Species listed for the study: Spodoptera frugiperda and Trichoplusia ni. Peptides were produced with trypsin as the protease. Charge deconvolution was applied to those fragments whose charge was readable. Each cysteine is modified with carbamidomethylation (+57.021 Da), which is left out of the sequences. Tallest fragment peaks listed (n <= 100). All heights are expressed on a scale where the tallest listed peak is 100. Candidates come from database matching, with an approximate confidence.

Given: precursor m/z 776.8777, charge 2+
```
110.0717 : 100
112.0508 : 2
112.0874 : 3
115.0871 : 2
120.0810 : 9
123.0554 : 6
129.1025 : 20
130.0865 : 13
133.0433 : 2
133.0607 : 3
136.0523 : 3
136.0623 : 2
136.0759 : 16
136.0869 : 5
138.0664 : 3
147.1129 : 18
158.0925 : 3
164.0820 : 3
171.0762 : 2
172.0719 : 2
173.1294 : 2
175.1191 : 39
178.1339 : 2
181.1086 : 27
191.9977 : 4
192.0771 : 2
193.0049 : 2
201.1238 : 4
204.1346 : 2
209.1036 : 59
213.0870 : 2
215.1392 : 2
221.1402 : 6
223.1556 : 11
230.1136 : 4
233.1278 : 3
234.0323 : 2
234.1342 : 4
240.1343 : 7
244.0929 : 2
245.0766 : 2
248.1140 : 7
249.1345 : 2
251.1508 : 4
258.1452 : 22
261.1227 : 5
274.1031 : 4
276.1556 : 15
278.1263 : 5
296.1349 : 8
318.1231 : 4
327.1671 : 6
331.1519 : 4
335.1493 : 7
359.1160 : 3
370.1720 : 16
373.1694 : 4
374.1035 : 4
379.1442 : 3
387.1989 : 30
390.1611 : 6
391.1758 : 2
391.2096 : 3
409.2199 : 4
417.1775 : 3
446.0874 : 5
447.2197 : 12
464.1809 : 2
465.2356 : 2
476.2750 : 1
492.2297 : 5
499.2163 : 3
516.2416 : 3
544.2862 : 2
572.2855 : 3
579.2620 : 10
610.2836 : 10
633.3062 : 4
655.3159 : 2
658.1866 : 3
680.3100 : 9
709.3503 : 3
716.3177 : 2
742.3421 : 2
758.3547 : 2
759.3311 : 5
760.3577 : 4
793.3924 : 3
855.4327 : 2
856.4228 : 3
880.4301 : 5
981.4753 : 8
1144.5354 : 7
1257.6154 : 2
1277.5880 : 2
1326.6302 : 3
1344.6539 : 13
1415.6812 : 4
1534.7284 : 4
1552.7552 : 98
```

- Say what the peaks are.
  147.1129 [y1], 276.1556 [y2], 492.2297 [y4], 579.2620 [y5], 680.3100 [y6], 793.3924 [y7], 880.4301 [y8], 981.4753 [y9], 1144.5354 [y10], 1257.6154 [y11], 1344.6539 [y12], 1415.6812 [y13], 209.1036 [b2], 296.1349 [b3], 409.2199 [b4], 572.2855 [b5], 760.3577 [b7], 1277.5880 [b12], 129.1025 [y1-H2O], 130.0865 [y1-NH3], 258.1452 [y2-H2O], 373.1694 [y3-H2O], 1326.6302 [y12-H2O], 278.1263 [b3-H2O], 391.2096 [b4-H2O], 655.3159 [b6-H2O], 855.4327 [b8-H2O], 181.1086 [a2], 544.2862 [a5], 1552.7552 [precursor], 173.1294 [internal SL-CO], 201.1238 [internal SL], 215.1392 [internal LT], 245.0766 [internal DE], 465.2356 [internal SLYT], 110.0717 [imm(H)], 136.0759 [imm(Y)]

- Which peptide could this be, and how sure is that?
  HASLYTSLTSTDEK, probability 0.99